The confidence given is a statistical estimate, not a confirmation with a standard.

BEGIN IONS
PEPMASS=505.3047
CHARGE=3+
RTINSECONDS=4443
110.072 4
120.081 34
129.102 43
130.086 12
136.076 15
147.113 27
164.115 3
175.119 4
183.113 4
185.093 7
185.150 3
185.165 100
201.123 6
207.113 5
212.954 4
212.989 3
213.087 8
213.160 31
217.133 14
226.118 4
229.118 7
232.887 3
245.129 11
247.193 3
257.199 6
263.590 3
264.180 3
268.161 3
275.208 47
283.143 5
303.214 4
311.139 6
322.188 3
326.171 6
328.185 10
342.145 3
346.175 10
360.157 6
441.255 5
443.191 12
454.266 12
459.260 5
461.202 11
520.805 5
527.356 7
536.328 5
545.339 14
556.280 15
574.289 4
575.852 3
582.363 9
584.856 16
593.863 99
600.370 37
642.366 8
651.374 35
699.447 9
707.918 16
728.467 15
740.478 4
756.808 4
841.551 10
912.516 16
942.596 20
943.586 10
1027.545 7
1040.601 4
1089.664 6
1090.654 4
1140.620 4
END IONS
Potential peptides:
- VLDPFTIKPLDKK (confidence 0.99)
PTMs: none; Molecular formula: C72H120N16O19; Matched intensity: 78%; Organism: Bos taurus; Observed mass: 1512.892 Da; Stretches of unproven order: P9-D11
Assigned peaks:
120.081	imm. F
129.102	y1-H2O
130.086	y1-NH3
147.113	y1
185.093	internal DP-CO
185.165	a2
201.123	internal LD-CO
213.087	internal DP
213.160	b2
217.133	internal PF-CO
229.118	internal LD
245.129	internal PF
257.199	y2-H2O
275.208	y2
326.171	internal LDP
328.185	b3
346.175	internal PFT
360.157	internal DPF
454.266	internal KPLD
459.260	internal PFTI
461.202	internal DPFT
536.328	y9-H2O²⁺
545.339	y9²⁺
582.363	y5-H2O
584.856	y10-H2O²⁺
593.863	y10²⁺
600.370	y5
642.366	y11-H2O²⁺
651.374	y11²⁺
707.918	y12²⁺
728.467	y6
841.551	y7
942.596	y8
1089.664	y9

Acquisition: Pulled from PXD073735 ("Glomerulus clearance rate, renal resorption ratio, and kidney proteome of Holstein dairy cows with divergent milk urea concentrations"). Source organism: Bos taurus. Sample conditions: strain: German Holstein; material: kidney cortex and medulla; medium: total mixed ration, 15% crude protein. The proteins underwent trypsin digestion. The experiment used Q Exactive HF as its mass spectrometer.